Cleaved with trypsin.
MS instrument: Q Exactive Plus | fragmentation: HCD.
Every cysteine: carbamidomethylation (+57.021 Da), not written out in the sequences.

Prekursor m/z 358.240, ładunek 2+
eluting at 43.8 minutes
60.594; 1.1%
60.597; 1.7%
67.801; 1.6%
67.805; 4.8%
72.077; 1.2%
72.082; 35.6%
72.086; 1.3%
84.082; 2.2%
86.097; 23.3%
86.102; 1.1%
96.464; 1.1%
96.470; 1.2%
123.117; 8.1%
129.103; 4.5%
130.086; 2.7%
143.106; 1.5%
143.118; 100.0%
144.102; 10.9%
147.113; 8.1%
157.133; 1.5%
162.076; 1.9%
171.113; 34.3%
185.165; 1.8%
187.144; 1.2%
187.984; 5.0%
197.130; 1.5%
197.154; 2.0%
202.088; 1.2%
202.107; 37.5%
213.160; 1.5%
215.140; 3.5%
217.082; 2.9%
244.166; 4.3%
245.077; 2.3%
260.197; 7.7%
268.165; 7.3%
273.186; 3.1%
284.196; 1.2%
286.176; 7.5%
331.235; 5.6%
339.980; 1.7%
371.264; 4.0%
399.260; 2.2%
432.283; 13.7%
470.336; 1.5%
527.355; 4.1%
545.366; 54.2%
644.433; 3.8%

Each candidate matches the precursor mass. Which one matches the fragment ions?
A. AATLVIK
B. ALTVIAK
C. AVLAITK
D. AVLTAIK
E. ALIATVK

D = AVLTAIK.

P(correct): 0.99
Ions assigned:
143.118 a2+
545.366 y5+
72.082 Imm-V
171.113 b2+
86.097 Imm-L/I
432.283 y4+
147.113 y1+
260.197 y2+
286.176 internal-LTA
268.165 internal-LTA-H2O
331.235 y3+
129.103 y1-H2O+
527.355 y5-H2O+
644.433 y6+
215.140 internal-LT
273.186 y5++
130.086 y1-NH3+
84.082 Imm-K-NH3
399.260 internal-LTAI
185.165 internal-VL-CO
197.130 internal-LT-H2O
213.160 internal-VL
284.196 b3+
187.144 internal-LT-CO